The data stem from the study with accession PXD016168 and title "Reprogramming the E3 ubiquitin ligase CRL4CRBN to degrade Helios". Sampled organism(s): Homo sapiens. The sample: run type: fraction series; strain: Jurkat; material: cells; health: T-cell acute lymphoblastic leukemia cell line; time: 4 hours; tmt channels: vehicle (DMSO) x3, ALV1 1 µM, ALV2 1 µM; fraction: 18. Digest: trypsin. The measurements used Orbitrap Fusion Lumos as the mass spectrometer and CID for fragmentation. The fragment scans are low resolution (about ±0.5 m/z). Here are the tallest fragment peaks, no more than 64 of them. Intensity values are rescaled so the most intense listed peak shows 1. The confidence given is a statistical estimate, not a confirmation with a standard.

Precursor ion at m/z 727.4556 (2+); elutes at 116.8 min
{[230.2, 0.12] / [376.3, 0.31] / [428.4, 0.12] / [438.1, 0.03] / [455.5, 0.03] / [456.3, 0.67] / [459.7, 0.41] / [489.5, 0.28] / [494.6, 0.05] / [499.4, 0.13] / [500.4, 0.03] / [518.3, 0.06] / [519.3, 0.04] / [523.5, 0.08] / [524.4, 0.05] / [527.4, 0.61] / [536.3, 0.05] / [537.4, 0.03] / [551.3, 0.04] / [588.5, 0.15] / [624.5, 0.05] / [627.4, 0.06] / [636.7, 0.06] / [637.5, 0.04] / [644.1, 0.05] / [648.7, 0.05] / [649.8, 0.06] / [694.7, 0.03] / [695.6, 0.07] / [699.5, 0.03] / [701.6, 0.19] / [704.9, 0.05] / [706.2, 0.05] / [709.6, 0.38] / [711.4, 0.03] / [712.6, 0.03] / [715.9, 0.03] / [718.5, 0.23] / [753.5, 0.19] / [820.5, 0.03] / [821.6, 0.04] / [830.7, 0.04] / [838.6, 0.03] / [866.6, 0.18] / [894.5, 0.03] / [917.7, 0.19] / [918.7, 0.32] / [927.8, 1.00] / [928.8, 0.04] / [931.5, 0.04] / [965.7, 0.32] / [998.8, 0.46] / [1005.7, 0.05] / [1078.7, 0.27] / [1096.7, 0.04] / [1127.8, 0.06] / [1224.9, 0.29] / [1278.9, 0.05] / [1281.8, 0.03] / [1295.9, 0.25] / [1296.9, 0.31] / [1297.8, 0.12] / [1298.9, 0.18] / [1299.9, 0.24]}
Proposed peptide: (tmt)-PEAPELVLK(tmt) (0.99)
Elemental formula: C62[13C]8H118N12[15N]2O18
Share of listed intensity explained: 55%
Protein: Bifunctional 3'-phosphoadenosine 5'-phosphosulfate synthase 1 (PAPSS1, O43252)
Position in protein: 195-203
Observed mass: 1452.897 Da
Peak assignments:
927.8 → y6
456.3 → b2
527.4 → b3
998.8 → y7
965.7 → b7
376.3 → y1
489.5 → y2
1078.7 → b8
718.5 → prec-H2O++
753.5 → b5
701.6 → y4
866.6 → b6
588.5 → y3
499.4 → a3
428.4 → a2
1127.8 → y8
624.5 → b4
928.8 → y6 isotope
830.7 → y5
838.6 → a6